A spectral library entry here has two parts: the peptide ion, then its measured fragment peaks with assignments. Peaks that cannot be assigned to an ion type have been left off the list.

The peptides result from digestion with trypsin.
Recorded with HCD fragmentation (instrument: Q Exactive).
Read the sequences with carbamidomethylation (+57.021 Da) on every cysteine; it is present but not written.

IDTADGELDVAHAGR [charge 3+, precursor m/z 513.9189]
175.119  26 (y1+)
201.123  83 (a2+)
229.117  49 (b2+)
232.140  28 (y2+)
302.098  21 (internal-DGE)
303.177  28 (y3+)
312.154  14 (b3-H2O+)
330.165  15 (b3+)
419.729  21 (y8++)
440.236  48 (y4+)
511.273  75 (y5+)
570.276  42 (y11++)
605.794  20 (y12++)
610.341  68 (y6+)
656.318  19 (y13++)
704.826  18 (y14-H2O++)
713.835  13 (y14++)
725.367  100 (y7+)
838.451  72 (y8+)
1024.517  36 (y10+)
1139.543  36 (y11+)
Match probability: 99%